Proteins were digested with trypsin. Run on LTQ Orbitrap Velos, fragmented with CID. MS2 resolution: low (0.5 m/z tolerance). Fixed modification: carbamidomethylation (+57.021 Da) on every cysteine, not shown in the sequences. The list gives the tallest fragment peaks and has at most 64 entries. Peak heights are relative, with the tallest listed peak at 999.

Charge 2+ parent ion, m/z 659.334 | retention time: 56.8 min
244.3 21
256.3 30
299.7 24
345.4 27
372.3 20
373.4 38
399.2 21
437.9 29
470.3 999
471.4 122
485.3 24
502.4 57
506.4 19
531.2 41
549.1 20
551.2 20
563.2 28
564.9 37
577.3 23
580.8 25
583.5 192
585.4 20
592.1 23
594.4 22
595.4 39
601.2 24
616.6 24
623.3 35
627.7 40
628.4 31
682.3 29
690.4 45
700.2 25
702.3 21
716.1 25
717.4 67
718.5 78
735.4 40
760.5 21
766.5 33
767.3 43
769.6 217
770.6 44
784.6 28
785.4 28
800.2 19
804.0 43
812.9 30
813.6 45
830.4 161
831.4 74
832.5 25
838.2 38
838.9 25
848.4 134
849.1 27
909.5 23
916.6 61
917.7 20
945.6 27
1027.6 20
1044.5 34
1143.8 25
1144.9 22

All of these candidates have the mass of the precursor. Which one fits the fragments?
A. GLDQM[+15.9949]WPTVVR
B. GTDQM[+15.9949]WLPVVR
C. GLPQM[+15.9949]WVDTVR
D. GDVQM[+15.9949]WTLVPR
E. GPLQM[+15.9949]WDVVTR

Choose B, GTDQM[+15.9949]WLPVVR. Matched b and y ions by option: 4 for A, 11 for B, 2 for C, 2 for D and 1 for E.

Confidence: high, 99%
Marked peaks: 373.4 = y3; 470.3 = y4; 471.4 = y4 iso1; 531.2 = b5-18; 583.5 = y5; 717.4 = b6-18; 735.4 = b6; 769.6 = y6; 770.6 = y6 iso1; 830.4 = b7-18; 848.4 = b7; 916.6 = y7; 917.7 = y7 iso1; 1044.5 = b9; 1143.8 = b10; 1144.9 = b10 iso1